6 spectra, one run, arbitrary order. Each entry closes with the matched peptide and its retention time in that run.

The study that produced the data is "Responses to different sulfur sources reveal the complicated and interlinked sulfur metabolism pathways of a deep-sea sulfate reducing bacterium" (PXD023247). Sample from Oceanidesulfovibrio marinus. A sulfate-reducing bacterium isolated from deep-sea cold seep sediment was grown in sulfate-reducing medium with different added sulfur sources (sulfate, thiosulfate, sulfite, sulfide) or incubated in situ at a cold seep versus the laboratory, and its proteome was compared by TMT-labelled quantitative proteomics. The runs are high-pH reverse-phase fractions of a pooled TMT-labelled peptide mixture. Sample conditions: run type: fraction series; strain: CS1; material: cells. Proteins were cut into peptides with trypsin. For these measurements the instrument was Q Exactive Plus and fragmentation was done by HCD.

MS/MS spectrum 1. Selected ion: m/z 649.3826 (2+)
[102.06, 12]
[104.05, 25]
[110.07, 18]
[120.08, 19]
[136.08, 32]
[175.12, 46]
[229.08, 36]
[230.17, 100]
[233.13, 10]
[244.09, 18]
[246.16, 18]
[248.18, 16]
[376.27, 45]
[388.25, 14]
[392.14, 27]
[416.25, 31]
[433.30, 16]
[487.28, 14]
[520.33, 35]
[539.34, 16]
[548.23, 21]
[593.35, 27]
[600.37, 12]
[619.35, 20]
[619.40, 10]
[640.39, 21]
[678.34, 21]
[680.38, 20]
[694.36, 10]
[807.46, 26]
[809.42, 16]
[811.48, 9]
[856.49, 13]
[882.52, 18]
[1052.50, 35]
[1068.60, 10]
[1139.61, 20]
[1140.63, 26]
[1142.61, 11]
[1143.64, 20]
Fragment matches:
y1 +R	175.12
y8	811.48
y9 +A	882.52
b1 +[TMT6plex]-W	416.25
b2 +A	487.28
b3 +I	600.37
b6 +QAG	856.49
a1	388.25
whole tag	230.17
Best candidate: [TMT6plex]-WAIQAGPAVR
Est. probability: 0.99
Recorded at 34.8 min

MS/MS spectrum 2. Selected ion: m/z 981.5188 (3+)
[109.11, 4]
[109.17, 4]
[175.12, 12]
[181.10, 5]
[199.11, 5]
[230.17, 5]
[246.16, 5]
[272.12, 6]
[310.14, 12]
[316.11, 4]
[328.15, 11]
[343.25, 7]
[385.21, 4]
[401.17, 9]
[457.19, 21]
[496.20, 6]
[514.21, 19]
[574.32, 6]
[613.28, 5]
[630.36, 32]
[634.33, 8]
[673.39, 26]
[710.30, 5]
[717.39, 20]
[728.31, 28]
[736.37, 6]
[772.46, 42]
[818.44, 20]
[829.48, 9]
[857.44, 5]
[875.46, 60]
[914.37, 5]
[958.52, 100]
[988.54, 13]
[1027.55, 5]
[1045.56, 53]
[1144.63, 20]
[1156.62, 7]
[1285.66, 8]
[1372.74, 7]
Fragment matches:
y1 +R	175.12
y6	630.36
y7 +S	717.39
y8 +T	818.44
y9 +G	875.46
y10 +I	988.54
y11 +G	1045.56
y12 +V	1144.63
y14 +DI	1372.74
b1 +[TMT6plex]-I	343.25
b3 +C[Carbamidomethyl]A	574.32
b4 +V	673.39
b5 +V	772.46
b6 +G	829.48
b7 +E	958.52
b9 +PT	1156.62
b10 +E	1285.66
y9-H2O	857.44
y11-H2O	1027.55
int PT-H2O	181.10
int PT	199.11
int GVD	272.12
int EPT-H2O	310.14
int EEG	316.11
int EPT	328.15
int VVGE	385.21
int EGVD	401.17
int EPTE	457.19
int PTEEG	514.21
int PTEEGV	613.28
whole tag	230.17
Best candidate: [TMT6plex]-IC[Carbamidomethyl]AVVGEPTEEGVDIVGIGTSPSTGLR
Est. probability: 0.99
Recorded at 50.6 min

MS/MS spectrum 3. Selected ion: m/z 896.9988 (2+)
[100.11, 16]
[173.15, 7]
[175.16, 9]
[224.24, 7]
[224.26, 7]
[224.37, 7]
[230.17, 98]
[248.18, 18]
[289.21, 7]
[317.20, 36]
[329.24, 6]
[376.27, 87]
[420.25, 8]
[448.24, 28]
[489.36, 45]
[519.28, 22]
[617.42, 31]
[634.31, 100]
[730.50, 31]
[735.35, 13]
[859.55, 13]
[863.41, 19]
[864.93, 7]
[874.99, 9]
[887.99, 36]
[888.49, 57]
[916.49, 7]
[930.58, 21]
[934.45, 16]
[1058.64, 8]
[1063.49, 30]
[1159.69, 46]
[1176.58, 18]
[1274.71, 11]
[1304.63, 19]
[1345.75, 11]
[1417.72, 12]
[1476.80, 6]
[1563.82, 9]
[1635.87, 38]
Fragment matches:
y1 +K[TMT6plex]	376.27
y2 +L	489.36
y3 +Q	617.42
y4 +L	730.50
y5 +E	859.55
y6 +A	930.58
y7 +Q	1058.64
y8 +T	1159.69
y9 +D	1274.71
y10 +A	1345.75
y11 +M	1476.80
b1 +[TMT6plex]-S	317.20
b2 +M	448.24
b3 +A	519.28
b4 +D	634.31
b5 +T	735.35
b6 +Q	863.41
b7 +A	934.45
b8 +E	1063.49
b9 +L	1176.58
b10 +Q	1304.63
b11 +L	1417.72
a1	289.21
a2	420.25
precursor-H2O^2	887.99
precursor-NH3^2	888.49
whole tag	230.17
Best candidate: [TMT6plex]-SMADTQAELQLK[TMT6plex]
Est. probability: 0.99
Recorded at 34.9 min

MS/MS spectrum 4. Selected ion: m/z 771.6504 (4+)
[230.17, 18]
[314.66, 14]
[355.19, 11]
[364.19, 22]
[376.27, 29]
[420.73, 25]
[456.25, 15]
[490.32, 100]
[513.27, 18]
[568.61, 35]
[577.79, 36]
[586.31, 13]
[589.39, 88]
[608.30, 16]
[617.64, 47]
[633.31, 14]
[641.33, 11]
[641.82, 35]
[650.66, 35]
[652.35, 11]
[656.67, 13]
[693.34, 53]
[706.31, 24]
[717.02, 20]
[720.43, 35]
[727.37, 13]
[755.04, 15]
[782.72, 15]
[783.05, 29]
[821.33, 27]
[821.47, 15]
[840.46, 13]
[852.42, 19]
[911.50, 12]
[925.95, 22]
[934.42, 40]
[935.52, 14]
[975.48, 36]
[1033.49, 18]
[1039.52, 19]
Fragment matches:
y1 +K[TMT6plex]	376.27
y2 +N	490.32
y3 +V	589.39
y4 +M	720.43
y5 +T	821.47
y6 +N	935.52
b4	652.35
b11^2	852.42
b11^3	568.61
b12^2 +F	925.95
b12^3	617.64
b13^2 +V	975.48
b13^3	650.66
b14^2 +Q	1039.52
b14^3	693.34
b15^3 +A	717.02
b16^3 +N	755.04
whole tag	230.17
Best candidate: [TMT6plex]-SAYTPHK[TMT6plex]DDDDFVQANTMVNK[TMT6plex]
Est. probability: 0.99
Probably co-isolated: [TMT6plex]-C[Carbamidomethyl]HTVLANEQVIDGQC[Carbamidomethyl]WR [z=3] - y5 706.31, b4 727.37, y6 821.33, b5 840.46, b6 911.50, y7 934.42, y8 1033.49
Recorded at 30.1 min

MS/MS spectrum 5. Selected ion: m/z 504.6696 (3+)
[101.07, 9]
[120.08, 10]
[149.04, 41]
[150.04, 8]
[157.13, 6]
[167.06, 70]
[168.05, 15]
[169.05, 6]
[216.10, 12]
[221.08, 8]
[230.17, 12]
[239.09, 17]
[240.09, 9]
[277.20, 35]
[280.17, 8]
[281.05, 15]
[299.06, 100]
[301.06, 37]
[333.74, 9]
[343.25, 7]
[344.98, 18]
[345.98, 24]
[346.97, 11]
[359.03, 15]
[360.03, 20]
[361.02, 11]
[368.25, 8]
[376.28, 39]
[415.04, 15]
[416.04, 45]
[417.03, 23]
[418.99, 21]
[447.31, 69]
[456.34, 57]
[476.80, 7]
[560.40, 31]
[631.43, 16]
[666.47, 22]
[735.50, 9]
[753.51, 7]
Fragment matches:
y1 +K[TMT6plex]	376.28
y2 +A	447.31
y3 +L	560.40
y4 +A	631.43
b1 +[TMT6plex]-L	343.25
b2 +I	456.34
b4 +PL	666.47
b5 +S	753.51
b5-H2O	735.50
imm Q	101.07
whole tag	230.17
Best candidate: [TMT6plex]-LIPLSQALAK[TMT6plex]
Est. probability: 0.99
Recorded at 51.1 min

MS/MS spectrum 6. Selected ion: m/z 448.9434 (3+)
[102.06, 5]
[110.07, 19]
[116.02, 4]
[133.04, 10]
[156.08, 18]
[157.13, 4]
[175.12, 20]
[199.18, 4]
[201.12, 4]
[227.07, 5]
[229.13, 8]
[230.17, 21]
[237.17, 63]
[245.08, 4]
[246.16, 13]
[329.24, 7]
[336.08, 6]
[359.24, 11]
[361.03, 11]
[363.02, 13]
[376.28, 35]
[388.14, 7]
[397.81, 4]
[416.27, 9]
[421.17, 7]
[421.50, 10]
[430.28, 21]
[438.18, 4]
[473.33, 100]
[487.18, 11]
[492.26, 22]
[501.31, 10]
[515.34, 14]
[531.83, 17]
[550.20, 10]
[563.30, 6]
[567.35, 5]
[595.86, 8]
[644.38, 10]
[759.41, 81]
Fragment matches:
y1 +K[TMT6plex]	376.28
y2 +P	473.33
y2^2	237.17
b1 +[TMT6plex]-V	329.24
b2 +S	416.27
b3 +V	515.34
b4 +E	644.38
b5 +D	759.41
int ED-H2O	227.07
int ED	245.08
imm E	102.06
whole tag	230.17
Best candidate: [TMT6plex]-VSVEDIPK[TMT6plex]
Est. probability: 0.99
Recorded at 33.9 min